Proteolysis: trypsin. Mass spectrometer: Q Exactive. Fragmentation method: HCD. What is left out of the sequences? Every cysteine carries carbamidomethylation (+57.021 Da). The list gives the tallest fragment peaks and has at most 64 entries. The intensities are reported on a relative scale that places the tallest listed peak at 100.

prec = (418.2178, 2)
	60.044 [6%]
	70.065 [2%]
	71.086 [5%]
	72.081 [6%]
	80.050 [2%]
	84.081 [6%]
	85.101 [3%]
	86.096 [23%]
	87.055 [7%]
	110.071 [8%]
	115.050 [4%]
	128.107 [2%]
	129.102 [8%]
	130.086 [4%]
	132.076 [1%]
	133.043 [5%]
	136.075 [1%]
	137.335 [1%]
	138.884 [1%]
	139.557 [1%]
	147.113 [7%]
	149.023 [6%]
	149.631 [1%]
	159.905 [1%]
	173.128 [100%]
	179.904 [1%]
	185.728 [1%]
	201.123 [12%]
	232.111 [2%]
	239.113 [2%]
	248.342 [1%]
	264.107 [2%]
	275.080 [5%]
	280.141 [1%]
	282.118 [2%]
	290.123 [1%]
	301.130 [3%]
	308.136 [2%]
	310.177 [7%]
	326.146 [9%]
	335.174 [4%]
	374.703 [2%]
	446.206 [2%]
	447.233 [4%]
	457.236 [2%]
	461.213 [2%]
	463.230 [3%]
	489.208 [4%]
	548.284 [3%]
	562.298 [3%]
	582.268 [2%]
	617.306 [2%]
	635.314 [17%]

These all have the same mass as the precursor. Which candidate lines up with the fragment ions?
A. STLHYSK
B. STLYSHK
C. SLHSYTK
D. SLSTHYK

D, peptide SLSTHYK. The matched b and y ions number 2 for A, 2 for B, 4 for C and 7 for D.

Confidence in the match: 0.99
Fragment ions:
60.044,a1
84.081,immonium K-NH3
86.096,immonium L/I
110.071,immonium H
129.102,y1-H2O
130.086,y1-NH3
136.075,immonium Y
147.113,y1
173.128,a2
201.123,b2
239.113,int. TH
301.130,int. HY
308.136,int. STH-H2O
310.177,y2
326.146,int. STH
374.703,y6++
447.233,y3
489.208,int. STHY
548.284,y4
617.306,y5-H2O
635.314,y5
Likely also present: GGCVQGMK, charge 2, m/z 418.69; its peaks: b2 115.050, b3 275.080, y3 335.174, y4 463.230, y5 562.298